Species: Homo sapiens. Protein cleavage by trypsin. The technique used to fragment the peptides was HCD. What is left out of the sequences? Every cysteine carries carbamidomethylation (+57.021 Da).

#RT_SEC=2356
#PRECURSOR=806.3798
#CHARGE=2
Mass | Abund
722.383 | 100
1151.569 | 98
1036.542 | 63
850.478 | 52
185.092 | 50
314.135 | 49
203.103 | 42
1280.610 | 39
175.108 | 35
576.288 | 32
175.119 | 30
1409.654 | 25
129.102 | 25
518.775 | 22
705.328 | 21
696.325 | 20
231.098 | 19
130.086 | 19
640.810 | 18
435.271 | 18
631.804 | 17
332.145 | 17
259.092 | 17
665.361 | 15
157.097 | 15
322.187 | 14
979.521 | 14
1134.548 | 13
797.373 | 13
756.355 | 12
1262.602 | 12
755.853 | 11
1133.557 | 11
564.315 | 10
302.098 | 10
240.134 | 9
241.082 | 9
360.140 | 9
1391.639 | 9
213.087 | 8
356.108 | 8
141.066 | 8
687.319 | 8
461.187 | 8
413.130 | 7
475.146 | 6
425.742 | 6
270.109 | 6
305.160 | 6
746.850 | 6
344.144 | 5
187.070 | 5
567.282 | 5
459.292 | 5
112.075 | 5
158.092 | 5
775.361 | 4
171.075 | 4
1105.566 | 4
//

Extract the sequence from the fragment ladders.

Converting the precursor at m/z 806.3798 (2+) to neutral mass gives 1610.745 Da.

y series, C-terminal end first, starting from the mass of water plus a proton (19.018):
y1 175.119: +156.101 = R
y2 322.187: +147.068 = F
y3 435.271: +113.084 = L/I
y4 564.315: +129.044 = E
y5 665.361: +101.046 = T
y6 722.383: +57.022 = G
y7 850.478: +128.095 = K
y8 979.521: +129.043 = E
y9 1036.542: +57.021 = G
y10 1151.569: +115.027 = a gap consistent with D
y11 1280.610: +129.041 = E
y12 1409.654: +129.044 = E
The last y ion falls 202.10 short of MH+, which corresponds to a gap consistent with T + T

b series (read from the N-terminus; start 1.007, a proton):
b2 203.103: +202.096 = maybe A + M, or T + T; order not shown
b3 332.145: +129.042 = E
b4 461.187: +129.042 = E

Sequence with mass gaps: <202.096>EE<115.027>GEKGTELFR. Read L as L or I.

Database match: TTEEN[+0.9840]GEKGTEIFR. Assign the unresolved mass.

- TT: calculated 202.095, observed 202.096
- N[+0.9840]: calculated 115.027, observed 115.027
Whole peptide: calculated 1610.742 Da, measured 1610.745.

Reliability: very strong, 99%
Assignments: y1-NH3 at 158.092; a2 at 175.108; y1 at 175.119; b2-H2O at 185.092; int. GE at 187.070; b2 at 203.103; int. TE-H2O at 213.087; int. TE at 231.098; int. EE-H2O at 241.082; int. EE at 259.092; int. EN[+0.9840]G at 302.098; y2-NH3 at 305.160; b3-H2O at 314.135; y2 at 322.187; b3 at 332.145; int. TEE at 360.140; y7^2+ at 425.742; y3 at 435.271; b4 at 461.187; y9^2+ at 518.775; y4 at 564.315; y10-H2O^2+ at 567.282; y10^2+ at 576.288; y11-H2O^2+ at 631.804; y11^2+ at 640.810; y5 at 665.361; y12-H2O^2+ at 696.325; y12^2+ at 705.328; y6 at 722.383; y13-H2O^2+ at 746.850; y13^2+ at 755.853; y13^2+ 13C at 756.355; p-H2O^2+ at 797.373; y7 at 850.478; y8 at 979.521; y9 at 1036.542; y10-H2O at 1133.557; y10-NH3 at 1134.548; y10 at 1151.569; y11-H2O at 1262.602; y11 at 1280.610; y12-H2O at 1391.639; y12 at 1409.654